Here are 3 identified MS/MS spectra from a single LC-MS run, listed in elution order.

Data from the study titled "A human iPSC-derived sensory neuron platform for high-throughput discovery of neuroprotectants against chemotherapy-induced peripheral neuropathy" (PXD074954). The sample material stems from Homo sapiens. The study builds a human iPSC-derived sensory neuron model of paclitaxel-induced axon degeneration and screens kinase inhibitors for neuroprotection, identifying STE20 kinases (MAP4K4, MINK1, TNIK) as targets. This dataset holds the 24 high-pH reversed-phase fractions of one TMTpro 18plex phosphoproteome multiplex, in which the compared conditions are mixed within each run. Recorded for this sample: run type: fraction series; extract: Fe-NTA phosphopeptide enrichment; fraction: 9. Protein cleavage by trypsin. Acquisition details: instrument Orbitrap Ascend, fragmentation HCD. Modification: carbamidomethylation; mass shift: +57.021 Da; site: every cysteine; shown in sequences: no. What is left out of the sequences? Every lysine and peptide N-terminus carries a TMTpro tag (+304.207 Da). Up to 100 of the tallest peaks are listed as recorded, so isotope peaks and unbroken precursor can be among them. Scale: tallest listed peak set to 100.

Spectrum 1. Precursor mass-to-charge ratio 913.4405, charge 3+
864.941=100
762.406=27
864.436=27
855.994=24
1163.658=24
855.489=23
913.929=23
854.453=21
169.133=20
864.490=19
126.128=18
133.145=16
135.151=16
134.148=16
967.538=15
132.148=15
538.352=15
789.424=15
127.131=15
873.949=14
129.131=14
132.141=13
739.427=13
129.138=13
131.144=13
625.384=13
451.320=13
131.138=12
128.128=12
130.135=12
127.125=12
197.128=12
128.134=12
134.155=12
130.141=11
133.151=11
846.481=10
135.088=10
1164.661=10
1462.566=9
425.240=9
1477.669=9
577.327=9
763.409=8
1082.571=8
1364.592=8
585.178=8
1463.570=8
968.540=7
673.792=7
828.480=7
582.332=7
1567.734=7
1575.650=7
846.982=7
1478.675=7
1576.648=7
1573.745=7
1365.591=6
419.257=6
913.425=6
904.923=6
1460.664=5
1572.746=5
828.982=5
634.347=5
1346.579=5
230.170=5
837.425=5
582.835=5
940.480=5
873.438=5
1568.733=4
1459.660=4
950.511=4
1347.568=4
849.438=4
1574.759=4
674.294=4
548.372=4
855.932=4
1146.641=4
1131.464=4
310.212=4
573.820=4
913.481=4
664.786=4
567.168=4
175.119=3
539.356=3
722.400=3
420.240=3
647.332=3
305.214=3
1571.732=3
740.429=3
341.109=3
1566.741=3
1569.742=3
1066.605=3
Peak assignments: 451.320 -> y1 +K; 538.352 -> y2 +S; 625.384 -> y3 +S; 739.427 -> y4 +N; 854.453 -> y5 +D; 967.538 -> y6 +L; 1066.605 -> y7 +V; 1163.658 -> y8 +P; 582.332 -> y8^2; 419.257 -> b1 +N; 577.327 -> b3 +GT; 634.347 -> b4 +G; 762.406 -> b5 +Q; 849.438 -> b6 +S; 1131.464 -> b8 +S[Phospho]D; 1462.566 -> b11 +SED; 1575.650 -> b12 +L; 722.400 -> y4-NH3; 837.425 -> y5-NH3; 950.511 -> y6-NH3; 1146.641 -> y8-NH3; 573.820 -> y8-NH3^2; 1364.592 -> b11-H3PO4; 1477.669 -> b12-H3PO4; 310.212 -> LPV internal; 425.240 -> DLPV internal; 305.214 -> whole tag; 126.128 -> reporter ion; 127.125 -> reporter ion; 127.131 -> reporter ion; 128.128 -> reporter ion; 128.134 -> reporter ion; 129.131 -> reporter ion; 129.138 -> reporter ion; 130.135 -> reporter ion; 130.141 -> reporter ion; 131.138 -> reporter ion; 131.144 -> reporter ion; 132.141 -> reporter ion; 132.148 -> reporter ion; 133.145 -> reporter ion; 133.151 -> reporter ion; 134.148 -> reporter ion; 134.155 -> reporter ion; 135.151 -> reporter ion; 539.356 -> y2+i; 582.835 -> y8^2+i; 740.429 -> y4+i; 763.409 -> b5+i; 968.540 -> y6+i; 1164.661 -> y8+i; 1365.591 -> b11-H3PO4+i; 1463.570 -> b11+i; 1478.675 -> b12-H3PO4+i; 1576.648 -> b12+i
Candidate peptides:
1) NGTGQSS[Phospho]DSEDLPVLDNSSK (confidence 90%)

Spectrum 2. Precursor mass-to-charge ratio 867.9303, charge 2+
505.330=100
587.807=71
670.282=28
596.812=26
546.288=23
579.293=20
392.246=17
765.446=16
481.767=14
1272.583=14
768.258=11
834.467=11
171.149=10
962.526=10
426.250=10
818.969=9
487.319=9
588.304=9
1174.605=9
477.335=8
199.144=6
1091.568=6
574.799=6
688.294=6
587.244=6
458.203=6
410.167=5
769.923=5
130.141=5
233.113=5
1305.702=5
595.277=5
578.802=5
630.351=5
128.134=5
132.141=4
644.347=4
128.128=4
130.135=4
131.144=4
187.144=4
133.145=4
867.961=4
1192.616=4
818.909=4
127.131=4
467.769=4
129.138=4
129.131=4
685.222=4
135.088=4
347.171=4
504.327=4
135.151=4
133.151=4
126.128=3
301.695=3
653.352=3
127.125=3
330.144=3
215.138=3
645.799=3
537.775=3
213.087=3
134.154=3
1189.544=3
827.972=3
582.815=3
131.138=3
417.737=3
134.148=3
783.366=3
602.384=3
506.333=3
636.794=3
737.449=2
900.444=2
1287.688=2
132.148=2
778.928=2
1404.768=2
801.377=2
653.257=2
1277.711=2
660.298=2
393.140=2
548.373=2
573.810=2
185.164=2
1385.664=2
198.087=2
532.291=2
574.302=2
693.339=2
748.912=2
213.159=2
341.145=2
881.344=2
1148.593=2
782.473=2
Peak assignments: 233.113 -> y2 +VD; 392.246 -> b1 +S; 505.330 -> b2 +I; 602.384 -> b3 +P; 765.446 -> b4 +Y; 1189.544 -> b7 +S[Phospho]QE; 487.319 -> b2-H2O; 834.467 -> b5-H3PO4; 962.526 -> b6-H3PO4; 1091.568 -> b7-H3PO4; 1192.616 -> b8-H3PO4; 1272.583 -> b8-H2O; 1305.702 -> b9-H3PO4; 1385.664 -> b9-H2O; 1404.768 -> b10-H3PO4; 477.335 -> a2; 737.449 -> a4; 685.222 -> PYS[Phospho]QE internal; 126.128 -> reporter ion; 127.125 -> reporter ion; 127.131 -> reporter ion; 128.128 -> reporter ion; 128.134 -> reporter ion; 129.131 -> reporter ion; 129.138 -> reporter ion; 130.135 -> reporter ion; 130.141 -> reporter ion; 131.138 -> reporter ion; 131.144 -> reporter ion; 132.141 -> reporter ion; 132.148 -> reporter ion; 133.145 -> reporter ion; 133.151 -> reporter ion; 134.148 -> reporter ion; 134.154 -> reporter ion; 135.151 -> reporter ion; 506.333 -> b2+i
Candidate peptides:
1) SIPYS[Phospho]QETLVVD (confidence 99%)

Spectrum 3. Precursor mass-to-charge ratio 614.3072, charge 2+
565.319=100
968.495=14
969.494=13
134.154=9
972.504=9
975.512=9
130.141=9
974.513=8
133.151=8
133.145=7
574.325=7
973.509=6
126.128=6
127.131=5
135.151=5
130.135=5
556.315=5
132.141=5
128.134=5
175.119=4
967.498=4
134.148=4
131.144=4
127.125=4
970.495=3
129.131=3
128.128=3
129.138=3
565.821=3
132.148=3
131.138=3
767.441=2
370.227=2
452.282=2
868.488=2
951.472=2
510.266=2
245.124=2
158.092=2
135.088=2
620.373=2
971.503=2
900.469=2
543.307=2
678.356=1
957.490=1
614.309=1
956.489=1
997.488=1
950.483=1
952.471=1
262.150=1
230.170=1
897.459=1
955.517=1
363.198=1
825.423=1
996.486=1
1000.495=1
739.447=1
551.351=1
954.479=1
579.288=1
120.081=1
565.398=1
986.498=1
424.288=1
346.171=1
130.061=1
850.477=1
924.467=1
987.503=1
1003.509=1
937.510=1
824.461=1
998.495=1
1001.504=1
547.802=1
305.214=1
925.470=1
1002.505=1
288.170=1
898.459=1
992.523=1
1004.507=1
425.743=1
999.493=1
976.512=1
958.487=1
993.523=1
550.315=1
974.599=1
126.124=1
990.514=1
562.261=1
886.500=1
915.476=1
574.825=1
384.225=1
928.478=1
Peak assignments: 175.119 -> y1 +R; 262.150 -> y2 +S; 363.198 -> y3 +T; 510.266 -> y4 +F; 452.282 -> b1 +F; 551.351 -> b2 +V; 158.092 -> y1-NH3; 245.124 -> y2-NH3; 346.171 -> y3-NH3; 579.288 -> y5-H3PO4; 678.356 -> y6-H3PO4; 620.373 -> b3-H3PO4; 767.441 -> b4-H3PO4; 868.488 -> b5-H3PO4; 955.517 -> b6-H3PO4; 424.288 -> a1; 565.319 -> precursor-H3PO4^2; 614.309 -> precursor^2; 120.081 -> F immonium; 305.214 -> whole tag; 126.124 -> reporter ion; 126.128 -> reporter ion; 127.125 -> reporter ion; 127.131 -> reporter ion; 128.128 -> reporter ion; 128.134 -> reporter ion; 129.131 -> reporter ion; 129.138 -> reporter ion; 130.135 -> reporter ion; 130.141 -> reporter ion; 131.138 -> reporter ion; 131.144 -> reporter ion; 132.141 -> reporter ion; 132.148 -> reporter ion; 133.145 -> reporter ion; 133.151 -> reporter ion; 134.148 -> reporter ion; 134.154 -> reporter ion; 135.151 -> reporter ion; 565.821 -> precursor-H3PO4^2+i
Candidate peptides:
1) FVS[Phospho]FTSR (confidence 90%)